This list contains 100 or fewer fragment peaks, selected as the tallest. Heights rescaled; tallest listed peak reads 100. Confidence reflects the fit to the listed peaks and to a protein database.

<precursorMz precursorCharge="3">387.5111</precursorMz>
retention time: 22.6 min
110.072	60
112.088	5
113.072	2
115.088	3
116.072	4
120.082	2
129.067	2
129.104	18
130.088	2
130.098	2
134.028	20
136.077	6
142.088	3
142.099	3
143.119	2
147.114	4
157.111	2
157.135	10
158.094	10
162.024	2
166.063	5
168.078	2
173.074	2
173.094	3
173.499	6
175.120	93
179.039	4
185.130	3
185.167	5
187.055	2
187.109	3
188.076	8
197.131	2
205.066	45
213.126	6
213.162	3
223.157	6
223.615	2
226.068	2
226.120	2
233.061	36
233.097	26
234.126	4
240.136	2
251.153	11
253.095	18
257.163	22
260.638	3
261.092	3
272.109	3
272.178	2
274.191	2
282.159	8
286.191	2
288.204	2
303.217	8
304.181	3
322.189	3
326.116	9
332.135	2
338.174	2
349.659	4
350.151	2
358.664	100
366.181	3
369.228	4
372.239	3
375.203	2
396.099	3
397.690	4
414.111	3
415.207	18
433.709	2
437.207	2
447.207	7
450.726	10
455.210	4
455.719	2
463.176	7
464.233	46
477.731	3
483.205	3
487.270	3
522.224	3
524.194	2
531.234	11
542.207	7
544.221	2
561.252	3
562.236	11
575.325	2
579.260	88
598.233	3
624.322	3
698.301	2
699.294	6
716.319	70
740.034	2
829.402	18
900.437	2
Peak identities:
175.120 y1 +R
303.217 y2 +K
464.233 y3 +C[+58.0055]
579.260 y4 +D
716.319 y5 +H
358.664 y5^2
829.402 y6 +L
415.207 y6^2
900.437 y7 +A
450.726 y7^2
531.234 y8^2 +C[+58.0055]
261.092 b2 +VC[+58.0055]
157.111 y1-H2O
158.094 y1-NH3
286.191 y2-NH3
447.207 y3-NH3
561.252 y4-H2O
562.236 y4-NH3
699.294 y5-NH3
349.659 y5-H2O^2
350.151 y5-NH3^2
522.224 y8-H2O^2
233.097 a2
157.135 int AL-CO
185.130 int AL
205.066 int C[+58.0055]A-CO
223.157 int LH-CO
233.061 int C[+58.0055]A
251.153 int LH
253.095 int HD
322.189 int ALH
366.181 int LHD
414.111 int HDC[+58.0055]
483.205 int C[+58.0055]ALH
542.207 int HDC[+58.0055]K
110.072 H immonium
112.088 R-NH3 immonium
Best hit: VC[+58.0055]ALHDC[+58.0055]KR
How sure: 99%
Modifications: carboxymethylation on C2 and carboxymethylation on C7; Molecular formula: C46H77N15O16S2; Mass error: +0.0 ppm; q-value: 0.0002

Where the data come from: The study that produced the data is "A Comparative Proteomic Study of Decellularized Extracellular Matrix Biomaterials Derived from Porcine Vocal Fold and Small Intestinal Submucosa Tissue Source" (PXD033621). The sample was sourced from Sus scrofa. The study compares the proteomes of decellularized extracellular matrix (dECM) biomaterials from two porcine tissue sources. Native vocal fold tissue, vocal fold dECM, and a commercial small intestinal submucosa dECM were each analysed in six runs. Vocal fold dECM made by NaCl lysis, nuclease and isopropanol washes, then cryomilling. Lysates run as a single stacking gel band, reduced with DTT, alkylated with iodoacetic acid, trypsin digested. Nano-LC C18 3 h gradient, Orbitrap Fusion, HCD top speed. Experimental condition: material: small intestinal submucosa; treatment: decellularized (commercial). Proteolysis: trypsin. Spectrometer: Orbitrap Fusion.